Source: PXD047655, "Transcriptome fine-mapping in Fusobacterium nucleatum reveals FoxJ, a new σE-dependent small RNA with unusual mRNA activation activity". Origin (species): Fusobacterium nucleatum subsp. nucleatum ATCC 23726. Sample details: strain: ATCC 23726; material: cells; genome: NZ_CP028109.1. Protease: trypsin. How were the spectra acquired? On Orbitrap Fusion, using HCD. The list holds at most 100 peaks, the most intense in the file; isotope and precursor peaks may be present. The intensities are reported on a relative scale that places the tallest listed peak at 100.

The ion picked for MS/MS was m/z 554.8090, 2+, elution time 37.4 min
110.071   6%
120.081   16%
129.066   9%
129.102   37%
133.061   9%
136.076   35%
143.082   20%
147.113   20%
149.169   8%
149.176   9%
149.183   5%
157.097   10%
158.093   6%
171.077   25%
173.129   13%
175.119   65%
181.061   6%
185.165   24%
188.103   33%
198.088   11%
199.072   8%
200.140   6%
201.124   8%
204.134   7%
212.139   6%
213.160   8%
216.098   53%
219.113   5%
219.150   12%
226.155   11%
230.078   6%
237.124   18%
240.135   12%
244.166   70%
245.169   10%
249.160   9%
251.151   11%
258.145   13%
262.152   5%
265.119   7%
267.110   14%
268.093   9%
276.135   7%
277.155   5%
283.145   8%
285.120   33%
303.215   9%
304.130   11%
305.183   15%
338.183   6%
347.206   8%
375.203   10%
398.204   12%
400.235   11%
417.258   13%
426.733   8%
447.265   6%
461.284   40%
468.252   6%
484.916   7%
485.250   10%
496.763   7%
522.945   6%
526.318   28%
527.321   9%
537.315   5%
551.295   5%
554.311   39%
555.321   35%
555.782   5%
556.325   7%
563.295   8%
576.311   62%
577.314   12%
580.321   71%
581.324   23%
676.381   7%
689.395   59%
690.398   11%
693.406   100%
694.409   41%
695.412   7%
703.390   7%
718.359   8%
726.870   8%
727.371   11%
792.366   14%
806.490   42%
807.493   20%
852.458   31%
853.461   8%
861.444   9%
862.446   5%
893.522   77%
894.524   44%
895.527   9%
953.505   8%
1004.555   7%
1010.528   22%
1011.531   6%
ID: NTSIIYNKR - secure
Formula: C48H81N15O15; Calculated mass: 1107.6037 Da; Bond coverage: 7 of 8; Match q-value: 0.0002; Protein's organism: Fusobacterium nucleatum; Measured neutral mass: 1107.603 Da
Interpreted peaks: 136.076 is Imm-Y | 158.093 is y1-NH3+ | 175.119 is y1+ | 188.103 is a2+ | 198.088 is b2-H2O+ | 199.072 is b2-NH3+ | 216.098 is b2+ | 285.120 is b3-H2O+ | 303.215 is y2+ | 347.206 is y5++ | 398.204 is b4-H2O+ | 400.235 is y3-NH3+ | 417.258 is y3+ | 447.265 is y7++ | 563.295 is y4-NH3+ | 580.321 is y4+ | 581.324 is y4+ 13C | 676.381 is y5-NH3+ | 693.406 is y5+ | 694.409 is y5+ 13C | 695.412 is y5+ 13C2 | 806.490 is y6+ | 807.493 is y6+ 13C | 893.522 is y7+ | 894.524 is y7+ 13C | 895.527 is y7+ 13C2
Likely also present: VGTYIDSAKR/2 at m/z 555.30, with 157.097 is b2+ | 258.145 is b3+ | 461.284 is y4+ | 576.311 is y5+ | 689.395 is y6+ | 852.458 is y7+ | 953.505 is y8+ | 1010.528 is y9+